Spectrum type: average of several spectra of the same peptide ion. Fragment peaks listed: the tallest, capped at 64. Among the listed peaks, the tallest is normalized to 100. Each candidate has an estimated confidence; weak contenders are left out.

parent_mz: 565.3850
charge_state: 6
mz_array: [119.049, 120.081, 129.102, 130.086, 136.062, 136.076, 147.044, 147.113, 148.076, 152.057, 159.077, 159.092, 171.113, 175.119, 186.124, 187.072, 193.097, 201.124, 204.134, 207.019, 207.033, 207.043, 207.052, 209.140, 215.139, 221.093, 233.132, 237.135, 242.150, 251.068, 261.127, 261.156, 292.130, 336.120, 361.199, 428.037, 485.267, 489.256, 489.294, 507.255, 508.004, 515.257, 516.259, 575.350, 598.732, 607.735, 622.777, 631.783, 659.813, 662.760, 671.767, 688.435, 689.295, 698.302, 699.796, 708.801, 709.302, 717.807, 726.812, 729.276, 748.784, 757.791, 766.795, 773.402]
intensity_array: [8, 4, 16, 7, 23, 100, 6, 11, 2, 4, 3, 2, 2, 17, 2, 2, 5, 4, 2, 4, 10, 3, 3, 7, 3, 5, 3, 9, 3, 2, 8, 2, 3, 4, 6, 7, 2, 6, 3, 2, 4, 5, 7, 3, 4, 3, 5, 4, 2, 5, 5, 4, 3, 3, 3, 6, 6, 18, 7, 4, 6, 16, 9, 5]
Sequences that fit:
- YGDQAMAGMDHSQMMGHMGHGN[Deamidated]M[Oxidation]N[Deamidated]HMNHGGK, 0.10
- YGDQAMAGMDHSQMMGHMGHGN[Deamidated]M[Oxidation]NHMN[Deamidated]HGGK, 0.10
- YGDQAMAGMDHSQMMGHMGHGNM[Oxidation]N[Deamidated]HMN[Deamidated]HGGK, 0.10
- YGDQAMAGMDHSQMMGHMGHGN[Deamidated]MN[Deamidated]HM[Oxidation]NHGGK, 0.10
The fragments leave the site open.
Annotation, taking the likeliest candidate: y1-18 129.102, y1-17 130.086, imm Y 136.076, y1 147.113, y2-18 186.124, a2 193.097, y2 204.134, b2 221.093, y3 261.156, b3 336.120, y11^2 607.735

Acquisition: Sample from Escherichia coli. Fragmentation technique: HCD.